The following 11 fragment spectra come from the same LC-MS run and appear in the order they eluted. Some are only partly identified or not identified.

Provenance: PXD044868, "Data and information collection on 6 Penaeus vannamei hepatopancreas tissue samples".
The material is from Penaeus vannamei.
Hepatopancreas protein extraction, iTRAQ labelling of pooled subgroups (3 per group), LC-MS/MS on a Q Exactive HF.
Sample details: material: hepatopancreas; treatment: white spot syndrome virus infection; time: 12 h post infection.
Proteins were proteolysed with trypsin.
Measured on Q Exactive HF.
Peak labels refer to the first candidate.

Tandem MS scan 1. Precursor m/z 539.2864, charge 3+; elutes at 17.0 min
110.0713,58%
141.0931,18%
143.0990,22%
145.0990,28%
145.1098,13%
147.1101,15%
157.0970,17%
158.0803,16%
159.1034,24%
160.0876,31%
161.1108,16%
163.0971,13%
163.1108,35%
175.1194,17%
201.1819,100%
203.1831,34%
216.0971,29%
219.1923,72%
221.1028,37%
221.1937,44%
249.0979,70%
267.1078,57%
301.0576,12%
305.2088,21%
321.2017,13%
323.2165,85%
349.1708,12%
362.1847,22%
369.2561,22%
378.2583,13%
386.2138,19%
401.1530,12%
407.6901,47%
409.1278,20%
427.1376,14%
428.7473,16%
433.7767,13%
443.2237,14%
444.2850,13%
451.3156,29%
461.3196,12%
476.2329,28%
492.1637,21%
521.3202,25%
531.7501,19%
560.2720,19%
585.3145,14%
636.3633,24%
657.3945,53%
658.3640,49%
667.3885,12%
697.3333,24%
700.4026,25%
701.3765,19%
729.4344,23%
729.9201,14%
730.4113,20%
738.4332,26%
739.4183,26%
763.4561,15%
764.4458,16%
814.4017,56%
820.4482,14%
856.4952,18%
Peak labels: 110.0713 [Imm-H] | 697.3333 [y6+] | 305.2088 [tag ion] | 560.2720 [y5+] | 175.1194 [y1+] | 820.4482 [b5+] | 349.1708 [y6++]
Putative peptide: (itraq8)-SSVNQVHAEANR
Estimated probability: 25%

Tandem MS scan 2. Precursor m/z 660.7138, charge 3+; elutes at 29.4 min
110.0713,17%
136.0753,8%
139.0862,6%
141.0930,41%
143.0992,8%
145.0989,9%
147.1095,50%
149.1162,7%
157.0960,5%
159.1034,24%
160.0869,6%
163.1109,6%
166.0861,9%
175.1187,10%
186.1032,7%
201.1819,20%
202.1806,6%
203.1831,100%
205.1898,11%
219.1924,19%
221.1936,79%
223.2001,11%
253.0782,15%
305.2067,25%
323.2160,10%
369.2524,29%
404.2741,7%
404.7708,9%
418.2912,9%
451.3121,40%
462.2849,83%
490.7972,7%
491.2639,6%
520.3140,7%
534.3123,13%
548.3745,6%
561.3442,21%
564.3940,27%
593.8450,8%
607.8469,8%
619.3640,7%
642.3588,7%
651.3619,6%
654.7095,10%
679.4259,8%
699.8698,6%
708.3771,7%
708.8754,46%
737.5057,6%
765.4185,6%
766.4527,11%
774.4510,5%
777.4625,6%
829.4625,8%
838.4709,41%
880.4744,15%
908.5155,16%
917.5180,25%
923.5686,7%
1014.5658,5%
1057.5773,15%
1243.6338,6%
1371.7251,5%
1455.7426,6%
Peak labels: nothing assigned
Putative peptide: unknown

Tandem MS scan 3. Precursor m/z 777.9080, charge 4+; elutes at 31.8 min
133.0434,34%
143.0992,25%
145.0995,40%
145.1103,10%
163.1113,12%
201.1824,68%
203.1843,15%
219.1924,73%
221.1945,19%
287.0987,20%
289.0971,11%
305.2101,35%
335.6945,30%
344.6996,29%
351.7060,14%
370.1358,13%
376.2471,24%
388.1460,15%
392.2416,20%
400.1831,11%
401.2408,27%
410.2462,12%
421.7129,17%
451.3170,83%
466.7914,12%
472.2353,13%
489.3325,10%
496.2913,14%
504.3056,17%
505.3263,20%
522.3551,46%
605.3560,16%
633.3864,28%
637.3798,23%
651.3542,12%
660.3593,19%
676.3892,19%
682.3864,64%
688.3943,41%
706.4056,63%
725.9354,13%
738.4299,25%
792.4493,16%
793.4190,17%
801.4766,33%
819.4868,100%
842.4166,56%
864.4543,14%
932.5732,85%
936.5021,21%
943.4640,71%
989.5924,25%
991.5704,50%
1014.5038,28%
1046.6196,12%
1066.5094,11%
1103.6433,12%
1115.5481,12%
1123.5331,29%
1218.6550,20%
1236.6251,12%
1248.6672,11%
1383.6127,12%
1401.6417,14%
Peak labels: 819.4868 [y5-H2O+] | 451.3170 [y1+] | 991.5704 [y7+] | 305.2101 [tag ion] | 133.0434 [Imm-C(cam)] | 1123.5331 [b8+] | 633.3864 [b3+] | 738.4299 [y4+] | 637.3798 [y3+] | 936.5021 [y11++] | 505.3263 [b2+] | 392.2416 [b1+] | 793.4190 [b4+] | 792.4493 [y9++] | 496.2913 [y7++] | 864.4543 [b5+] | 410.2462 [y5-H2O++] | 1236.6251 [b9+] | 1066.5094 [b7+]
Putative peptide: (itraq8)-SLQC(cam)ASDGLC(cam)QC(cam)K(itraq8)PGVTGEK(itraq8) via the M+1 peak
Estimated probability: 99%
Modifications: an iTRAQ 8-plex tag on the N-terminus, carbamidomethylation on C4, carbamidomethylation on C10, carbamidomethylation on C12, an iTRAQ 8-plex tag on K13 and an iTRAQ 8-plex tag on K20; Theoretical neutral mass: 3106.5978 Da; Intensity explained: 32%; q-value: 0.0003; Protein's organism: Penaeus vannamei

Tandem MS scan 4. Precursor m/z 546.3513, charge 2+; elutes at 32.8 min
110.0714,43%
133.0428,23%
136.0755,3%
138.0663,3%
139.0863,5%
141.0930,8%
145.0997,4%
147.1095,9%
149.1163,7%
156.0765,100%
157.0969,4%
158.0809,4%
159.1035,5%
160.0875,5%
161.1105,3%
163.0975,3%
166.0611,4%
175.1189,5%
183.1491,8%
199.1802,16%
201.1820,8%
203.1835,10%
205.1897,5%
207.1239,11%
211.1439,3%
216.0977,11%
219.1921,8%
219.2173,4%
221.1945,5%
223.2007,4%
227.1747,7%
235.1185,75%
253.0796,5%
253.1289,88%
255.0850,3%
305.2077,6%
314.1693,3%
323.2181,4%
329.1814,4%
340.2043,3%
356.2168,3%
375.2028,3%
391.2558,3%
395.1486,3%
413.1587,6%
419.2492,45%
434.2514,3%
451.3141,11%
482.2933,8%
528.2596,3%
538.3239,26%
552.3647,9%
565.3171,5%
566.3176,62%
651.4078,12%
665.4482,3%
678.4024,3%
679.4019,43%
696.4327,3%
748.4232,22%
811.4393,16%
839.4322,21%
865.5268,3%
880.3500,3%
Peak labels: 199.1802 [a2+] | 451.3141 [y1+] | 552.3647 [y2+] | 227.1747 [b2+] | 665.4482 [y3+] | 865.5268 [y5+] | 356.2168 [b3+]
Putative peptide: LIEALTK(itraq8)
Estimated probability: 45%

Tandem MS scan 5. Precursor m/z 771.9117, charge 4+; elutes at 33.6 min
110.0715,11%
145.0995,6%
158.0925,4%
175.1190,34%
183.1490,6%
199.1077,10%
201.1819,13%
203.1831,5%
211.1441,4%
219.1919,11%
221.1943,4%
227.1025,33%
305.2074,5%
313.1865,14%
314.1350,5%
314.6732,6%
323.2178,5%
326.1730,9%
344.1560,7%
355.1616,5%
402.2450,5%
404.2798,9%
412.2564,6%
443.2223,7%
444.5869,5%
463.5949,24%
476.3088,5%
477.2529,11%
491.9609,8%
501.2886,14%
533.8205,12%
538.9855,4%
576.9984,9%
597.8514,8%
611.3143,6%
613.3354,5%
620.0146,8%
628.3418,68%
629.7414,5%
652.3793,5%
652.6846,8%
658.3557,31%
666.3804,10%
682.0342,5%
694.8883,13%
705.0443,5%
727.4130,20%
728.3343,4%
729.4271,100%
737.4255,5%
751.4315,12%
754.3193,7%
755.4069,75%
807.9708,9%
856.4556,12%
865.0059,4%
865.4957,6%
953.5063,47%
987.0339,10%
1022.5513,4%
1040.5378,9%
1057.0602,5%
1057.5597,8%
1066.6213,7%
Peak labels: 628.3418 [y5+] | 953.5063 [y8+] | 175.1190 [y1+] | 227.1025 [internal PE] | 658.3557 [b12+++] | 463.5949 [b7+++] | 727.4130 [y6+] | 501.2886 [b8+++] | 694.8883 [b7++] | 533.8205 [b4++] | 856.4556 [y7+] | 751.4315 [b8++] | 110.0715 [Imm-H] | 477.2529 [y8++] | 199.1077 [internal PE-CO] | 987.0339 [b12++] | 666.3804 [b6++] | 404.2798 [b1+] | 326.1730 [internal PEV] | 807.9708 [b9++] | 1040.5378 [y9+] | 576.9984 [b10+++] | 620.0146 [b11+++] | 597.8514 [b5++] | 1057.5597 [b14-NH3++] | 1066.6213 [b4+] | 314.6732 [y5++] | 611.3143 [y5-NH3+] | 355.1616 [internal PEQ] | 314.1350 [internal SPE] | 402.2450 [y3+] | 682.0342 [b13+++] | 476.3088 [b3++] | 444.5869 [b6+++] | 1057.0602 [b14-H2O++] | 538.9855 [b9+++] | 1022.5513 [b13++] | 865.0059 [b10++] | 158.0925 [y1-NH3+]
Putative peptide: (itraq8)-VK(itraq8)DDQHGLLNEDASPEVPEQVR via the M+1 peak
Estimated probability: 99%
Modifications: an iTRAQ 8-plex tag on the N-terminus and an iTRAQ 8-plex tag on K2; Theoretical neutral mass: 3082.6145 Da; Intensity explained: 61%; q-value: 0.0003; Protein's organism: Penaeus vannamei

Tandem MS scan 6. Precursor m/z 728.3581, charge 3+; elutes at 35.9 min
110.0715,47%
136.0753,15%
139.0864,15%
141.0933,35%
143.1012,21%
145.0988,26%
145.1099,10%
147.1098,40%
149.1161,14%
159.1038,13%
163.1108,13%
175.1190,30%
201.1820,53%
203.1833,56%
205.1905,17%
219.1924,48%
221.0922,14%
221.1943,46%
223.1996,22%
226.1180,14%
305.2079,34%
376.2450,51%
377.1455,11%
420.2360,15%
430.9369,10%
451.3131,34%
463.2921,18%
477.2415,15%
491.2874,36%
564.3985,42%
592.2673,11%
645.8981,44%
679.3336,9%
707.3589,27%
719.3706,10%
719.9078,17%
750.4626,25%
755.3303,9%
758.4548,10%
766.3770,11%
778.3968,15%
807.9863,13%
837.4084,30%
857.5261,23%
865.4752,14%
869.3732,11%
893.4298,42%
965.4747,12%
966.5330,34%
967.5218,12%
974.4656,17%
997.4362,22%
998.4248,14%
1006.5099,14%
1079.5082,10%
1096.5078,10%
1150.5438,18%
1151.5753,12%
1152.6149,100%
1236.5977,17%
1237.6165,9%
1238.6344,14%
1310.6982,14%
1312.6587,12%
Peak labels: 110.0715 [Imm-H] | 175.1190 [y1+] | 837.4084 [y7+] | 974.4656 [y8+] | 136.0753 [Imm-Y] | 420.2360 [b1+] | 778.3968 [b4+] | 766.3770 [y6+] | 679.3336 [b3+]
Putative peptide: (itraq8)-DVC(cam)VSATTAHAIEEGYR
Estimated probability: 65%

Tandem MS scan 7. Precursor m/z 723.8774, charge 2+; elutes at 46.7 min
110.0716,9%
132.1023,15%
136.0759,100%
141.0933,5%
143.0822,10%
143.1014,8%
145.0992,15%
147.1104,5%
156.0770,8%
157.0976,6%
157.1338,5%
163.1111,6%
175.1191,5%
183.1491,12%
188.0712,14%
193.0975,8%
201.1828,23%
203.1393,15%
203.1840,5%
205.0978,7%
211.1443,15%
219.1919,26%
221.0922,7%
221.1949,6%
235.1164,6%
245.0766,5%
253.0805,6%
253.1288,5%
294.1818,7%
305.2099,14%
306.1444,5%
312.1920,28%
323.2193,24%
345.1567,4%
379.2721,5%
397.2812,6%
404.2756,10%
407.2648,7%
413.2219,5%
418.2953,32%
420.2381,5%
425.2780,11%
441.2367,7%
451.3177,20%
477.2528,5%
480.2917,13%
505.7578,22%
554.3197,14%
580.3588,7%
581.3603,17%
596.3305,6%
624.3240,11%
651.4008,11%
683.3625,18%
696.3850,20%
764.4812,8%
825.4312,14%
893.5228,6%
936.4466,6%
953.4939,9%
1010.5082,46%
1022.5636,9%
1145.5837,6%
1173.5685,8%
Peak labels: 136.0759 [Imm-Y] | 1010.5082 [b6+] | 418.2953 [b1+] | 696.3850 [b3+] | 581.3603 [b2+] | 132.1023 [y1+] | 203.1393 [y2+] | 825.4312 [b4+] | 953.4939 [b5+] | 1173.5685 [b7+] | 936.4466 [b5-NH3+] | 1145.5837 [a7+] | 306.1444 [internal YAA]
Putative peptide: (itraq8)-LYDEQGYAAL
Estimated probability: 99%
Modifications: an iTRAQ 8-plex tag on the N-terminus; Theoretical neutral mass: 1445.7345 Da; Mass error: +4.0 ppm; Intensity explained: 36%; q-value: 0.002; Protein's organism: Penaeus vannamei

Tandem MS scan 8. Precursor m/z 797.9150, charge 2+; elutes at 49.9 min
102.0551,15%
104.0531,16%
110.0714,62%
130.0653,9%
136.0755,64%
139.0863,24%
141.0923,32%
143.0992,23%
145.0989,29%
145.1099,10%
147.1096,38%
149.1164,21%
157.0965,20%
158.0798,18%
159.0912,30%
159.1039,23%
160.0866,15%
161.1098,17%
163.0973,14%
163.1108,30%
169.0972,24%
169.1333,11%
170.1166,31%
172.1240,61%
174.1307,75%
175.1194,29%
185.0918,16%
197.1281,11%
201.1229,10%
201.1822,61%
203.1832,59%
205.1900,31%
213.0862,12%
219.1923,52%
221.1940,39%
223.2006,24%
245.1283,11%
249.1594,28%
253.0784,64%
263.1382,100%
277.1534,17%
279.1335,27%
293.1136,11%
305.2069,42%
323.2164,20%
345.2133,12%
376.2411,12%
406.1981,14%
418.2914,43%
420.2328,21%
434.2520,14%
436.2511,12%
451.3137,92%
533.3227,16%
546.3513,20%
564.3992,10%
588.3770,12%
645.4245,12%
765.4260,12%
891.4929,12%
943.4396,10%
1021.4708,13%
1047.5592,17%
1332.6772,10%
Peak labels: 263.1382 [y2+] | 418.2914 [b1+] | 546.3513 [b2+] | 1047.5592 [b7+] | 102.0551 [Imm-E] | 645.4245 [b3+] | 245.1283 [y2-H2O+] | 1332.6772 [b10+]
Putative peptide: (itraq8)-LQVSGEEVADPF
Estimated probability: 55%

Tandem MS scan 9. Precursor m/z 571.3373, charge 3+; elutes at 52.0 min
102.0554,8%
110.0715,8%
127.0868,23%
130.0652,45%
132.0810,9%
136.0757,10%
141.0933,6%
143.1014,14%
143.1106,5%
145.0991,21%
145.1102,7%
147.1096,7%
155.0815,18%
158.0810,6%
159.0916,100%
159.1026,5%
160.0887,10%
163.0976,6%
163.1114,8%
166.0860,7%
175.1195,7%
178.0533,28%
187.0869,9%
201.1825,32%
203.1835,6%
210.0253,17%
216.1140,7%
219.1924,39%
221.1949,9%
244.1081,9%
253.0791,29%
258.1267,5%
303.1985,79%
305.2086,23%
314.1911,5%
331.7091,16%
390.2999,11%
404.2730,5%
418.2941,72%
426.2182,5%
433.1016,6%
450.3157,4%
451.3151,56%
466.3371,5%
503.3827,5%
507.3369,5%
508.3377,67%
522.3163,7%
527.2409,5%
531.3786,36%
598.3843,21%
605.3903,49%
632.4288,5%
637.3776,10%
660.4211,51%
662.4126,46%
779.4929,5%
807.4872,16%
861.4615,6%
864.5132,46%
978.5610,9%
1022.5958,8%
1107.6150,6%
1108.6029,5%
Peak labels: 159.0916 [Imm-W] | 303.1985 [y3++] | 418.2941 [b1+] | 508.3377 [y2+] | 451.3151 [y1+] | 660.4211 [b3+] | 605.3903 [y3+] | 864.5132 [b5+] | 662.4126 [y4+] | 531.3786 [b2+] | 127.0868 [internal GP-CO] | 155.0815 [internal GP] | 331.7091 [y4++] | 807.4872 [b4+] | 390.2999 [a1+] | 244.1081 [internal GW] | 102.0554 [Imm-E] | 216.1140 [internal GW-CO] | 1107.6150 [b7+] | 779.4929 [a4+] | 632.4288 [a3+] | 503.3827 [a2+]
Putative peptide: (itraq8)-LIEFGWGPGK(itraq8)
Estimated probability: 99%
Modifications: an iTRAQ 8-plex tag on the N-terminus and an iTRAQ 8-plex tag on K10; Theoretical neutral mass: 1710.9919 Da; Mass error: -1.0 ppm; Intensity explained: 60%; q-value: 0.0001; Protein's organism: Penaeus vannamei

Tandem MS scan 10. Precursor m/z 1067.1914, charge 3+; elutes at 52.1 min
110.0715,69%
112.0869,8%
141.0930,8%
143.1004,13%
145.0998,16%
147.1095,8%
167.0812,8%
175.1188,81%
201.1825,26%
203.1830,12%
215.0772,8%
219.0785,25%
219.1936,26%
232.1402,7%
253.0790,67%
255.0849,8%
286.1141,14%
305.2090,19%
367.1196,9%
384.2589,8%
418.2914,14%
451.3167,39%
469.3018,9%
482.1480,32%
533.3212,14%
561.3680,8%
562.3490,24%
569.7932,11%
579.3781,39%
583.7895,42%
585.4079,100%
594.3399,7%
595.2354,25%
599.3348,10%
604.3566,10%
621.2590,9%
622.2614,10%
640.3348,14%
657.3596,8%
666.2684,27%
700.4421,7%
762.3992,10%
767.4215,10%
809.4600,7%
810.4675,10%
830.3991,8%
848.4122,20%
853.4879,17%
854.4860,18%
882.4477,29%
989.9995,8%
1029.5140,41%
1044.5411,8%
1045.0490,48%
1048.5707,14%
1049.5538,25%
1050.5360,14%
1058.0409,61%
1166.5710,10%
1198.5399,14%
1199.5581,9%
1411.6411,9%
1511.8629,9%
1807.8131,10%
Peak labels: 175.1188 [y1+] | 110.0715 [Imm-H] | 583.7895 [b7++] | 1029.5140 [b6+] | 882.4477 [b5+] | 305.2090 [tag ion] | 533.3212 [b2+] | 640.3348 [b8++] | 1198.5399 [y10+] | 418.2914 [b1+] | 1166.5710 [b7+] | 767.4215 [b4+] | 604.3566 [b3+] | 1807.8131 [y16+] | 112.0869 [Imm-R-NH3]
Putative peptide: (itraq8)-LDAYDFHILPSVNPDGYTFTHTSER
Estimated probability: 90%
Modifications: an iTRAQ 8-plex tag on the N-terminus; Theoretical neutral mass: 3198.5565 Da; Mass error: -1.3 ppm; Intensity explained: 29%; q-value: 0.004; Protein's organism: Penaeus vannamei

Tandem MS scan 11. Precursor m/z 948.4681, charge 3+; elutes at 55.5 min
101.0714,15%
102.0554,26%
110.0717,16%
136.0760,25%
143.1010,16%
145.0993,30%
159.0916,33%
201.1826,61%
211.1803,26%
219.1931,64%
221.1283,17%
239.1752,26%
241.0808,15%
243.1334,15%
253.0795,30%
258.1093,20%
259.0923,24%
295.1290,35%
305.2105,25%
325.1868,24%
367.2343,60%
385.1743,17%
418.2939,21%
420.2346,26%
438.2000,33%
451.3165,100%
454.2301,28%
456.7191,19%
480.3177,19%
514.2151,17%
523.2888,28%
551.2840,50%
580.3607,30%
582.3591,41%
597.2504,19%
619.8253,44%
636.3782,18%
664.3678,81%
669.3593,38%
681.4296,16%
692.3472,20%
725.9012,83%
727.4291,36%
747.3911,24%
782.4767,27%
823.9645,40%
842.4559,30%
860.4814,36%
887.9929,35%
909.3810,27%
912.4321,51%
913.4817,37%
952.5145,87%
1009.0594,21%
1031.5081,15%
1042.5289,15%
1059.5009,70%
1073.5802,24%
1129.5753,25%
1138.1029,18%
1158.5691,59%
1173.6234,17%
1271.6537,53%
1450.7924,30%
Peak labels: 1059.5009 [b7+] | 1158.5691 [b8+] | 1271.6537 [b9+] | 912.4321 [b6+] | 295.1290 [y2+] | 909.3810 [y8+] | 102.0554 [Imm-E] | 420.2346 [b1+] | 305.2105 [tag ion] | 136.0760 [Imm-Y] | 692.3472 [b4+] | 101.0714 [Imm-Q] | 1031.5081 [a7+]
Putative peptide: (itraq8)-DTGNYGFVLPPDQIIPTGEETFE
Estimated probability: 90%
Modifications: an iTRAQ 8-plex tag on the N-terminus; Theoretical neutral mass: 2842.3856 Da; Mass error: -1.1 ppm; Intensity explained: 21%; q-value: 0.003; Protein's organism: Penaeus vannamei